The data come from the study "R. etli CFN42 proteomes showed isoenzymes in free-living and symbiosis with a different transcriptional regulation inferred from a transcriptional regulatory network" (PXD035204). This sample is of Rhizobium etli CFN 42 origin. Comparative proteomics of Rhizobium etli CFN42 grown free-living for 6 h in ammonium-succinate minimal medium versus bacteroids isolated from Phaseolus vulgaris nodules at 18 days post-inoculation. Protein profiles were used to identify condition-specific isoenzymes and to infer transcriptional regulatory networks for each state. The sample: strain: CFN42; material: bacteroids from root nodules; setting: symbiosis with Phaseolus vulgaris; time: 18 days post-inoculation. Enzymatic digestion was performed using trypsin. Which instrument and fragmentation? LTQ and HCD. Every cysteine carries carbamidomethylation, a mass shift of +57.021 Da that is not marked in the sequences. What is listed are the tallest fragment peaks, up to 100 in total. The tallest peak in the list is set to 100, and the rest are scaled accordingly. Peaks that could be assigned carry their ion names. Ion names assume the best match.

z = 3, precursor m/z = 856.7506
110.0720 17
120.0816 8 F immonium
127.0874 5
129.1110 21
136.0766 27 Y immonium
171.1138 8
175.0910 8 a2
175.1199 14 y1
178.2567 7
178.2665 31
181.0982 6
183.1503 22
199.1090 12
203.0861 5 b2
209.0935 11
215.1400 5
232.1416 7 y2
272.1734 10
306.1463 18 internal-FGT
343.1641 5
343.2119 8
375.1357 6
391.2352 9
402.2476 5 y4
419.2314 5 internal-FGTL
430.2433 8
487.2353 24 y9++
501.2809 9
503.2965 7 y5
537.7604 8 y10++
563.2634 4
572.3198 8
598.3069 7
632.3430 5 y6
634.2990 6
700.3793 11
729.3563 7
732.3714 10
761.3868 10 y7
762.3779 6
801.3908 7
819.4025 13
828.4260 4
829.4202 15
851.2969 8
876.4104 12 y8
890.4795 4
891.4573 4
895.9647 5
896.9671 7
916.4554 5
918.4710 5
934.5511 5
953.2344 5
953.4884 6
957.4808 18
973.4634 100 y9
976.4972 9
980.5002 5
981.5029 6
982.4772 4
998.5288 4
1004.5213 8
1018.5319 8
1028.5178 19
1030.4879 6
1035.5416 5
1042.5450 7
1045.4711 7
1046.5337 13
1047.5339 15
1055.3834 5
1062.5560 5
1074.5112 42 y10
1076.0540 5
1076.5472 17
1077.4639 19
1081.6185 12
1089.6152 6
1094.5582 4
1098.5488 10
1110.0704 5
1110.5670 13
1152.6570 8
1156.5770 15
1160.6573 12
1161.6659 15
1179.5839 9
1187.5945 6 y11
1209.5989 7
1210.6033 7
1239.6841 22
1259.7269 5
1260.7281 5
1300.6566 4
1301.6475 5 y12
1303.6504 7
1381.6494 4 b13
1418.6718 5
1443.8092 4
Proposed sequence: AMPTPFGTLYTSNITPDEETGIGR
Estimated probability: 99%
PTMs: none
Calculated mass: 2567.2214 Da
Mass error: +3.3 ppm
Intensity explained: 31%
Cleavages seen: 12 of 23
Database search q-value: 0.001
Species: Rhizobium etli
Precursor neutral mass: 2567.230 Da
Order not shown by the fragments: A1-M2, P3-S12, G21-I22